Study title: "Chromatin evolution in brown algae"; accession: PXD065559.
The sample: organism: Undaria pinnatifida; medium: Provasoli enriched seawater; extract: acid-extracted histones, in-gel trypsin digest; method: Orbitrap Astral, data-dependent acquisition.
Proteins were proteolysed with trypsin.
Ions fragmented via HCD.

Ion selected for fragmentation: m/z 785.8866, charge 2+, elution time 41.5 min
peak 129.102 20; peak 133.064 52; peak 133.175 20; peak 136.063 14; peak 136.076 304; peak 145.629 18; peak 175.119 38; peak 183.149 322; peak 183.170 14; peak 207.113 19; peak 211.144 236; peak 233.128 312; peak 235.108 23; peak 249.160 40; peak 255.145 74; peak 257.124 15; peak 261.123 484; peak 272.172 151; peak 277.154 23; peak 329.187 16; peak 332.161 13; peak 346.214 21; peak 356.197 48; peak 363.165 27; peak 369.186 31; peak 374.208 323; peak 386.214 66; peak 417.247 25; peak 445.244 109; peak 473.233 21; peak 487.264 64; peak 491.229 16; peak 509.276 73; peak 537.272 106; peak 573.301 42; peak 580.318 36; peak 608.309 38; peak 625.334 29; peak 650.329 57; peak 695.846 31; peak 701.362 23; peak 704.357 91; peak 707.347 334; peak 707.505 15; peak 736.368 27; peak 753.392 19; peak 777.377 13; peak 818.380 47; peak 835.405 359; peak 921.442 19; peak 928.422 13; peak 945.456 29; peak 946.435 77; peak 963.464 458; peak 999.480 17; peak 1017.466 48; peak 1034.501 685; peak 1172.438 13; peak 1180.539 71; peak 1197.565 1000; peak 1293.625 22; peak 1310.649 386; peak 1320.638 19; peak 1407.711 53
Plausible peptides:
1) YPIYAQQGYTNPR | 99%
PTMs: none
Mass error: +0.7 ppm
Bond coverage: 12 of 12
From protein: Cytochrome f (petA, A0A6B7IKI2)
Residues: 32-44
Neutral mass: 1569.759 Da
Assigned peaks: 136.076 is imm Y | 175.119 is y1 | 183.149 is internal PI-CO | 207.113 is internal YA-CO | 211.144 is internal PI | 233.128 is a2 | 235.108 is internal YA | 249.160 is internal IY-CO | 255.145 is y2-NH3 | 257.124 is internal QQ | 261.123 is b2 | 272.172 is y2 | 277.154 is internal IY | 346.214 is a3 | 356.197 is b3-H2O | 363.165 is internal YAQ | 369.186 is y3-NH3 | 374.208 is b3 | 386.214 is y3 | 445.244 is internal PIYA | 473.233 is y8-H2O 2+ | 487.264 is y4 | 491.229 is internal YAQQ | 509.276 is a4 | 537.272 is b4 | 573.301 is internal PIYAQ | 608.309 is b5 | 650.329 is y5 | 695.846 is y12-NH3 2+ | 701.362 is internal PIYAQQ | 704.357 is y12 2+ | 707.347 is y6 | 736.368 is b6 | 777.377 is parent-NH3 2+ | 818.380 is y7-NH3 | 835.405 is y7 | 921.442 is b8 | 945.456 is y8-H2O | 946.435 is y8-NH3 | 963.464 is y8 | 1017.466 is y9-NH3 | 1034.501 is y9 | 1180.539 is y10-NH3 | 1197.565 is y10 | 1293.625 is y11-NH3 | 1310.649 is y11 | 1407.711 is y12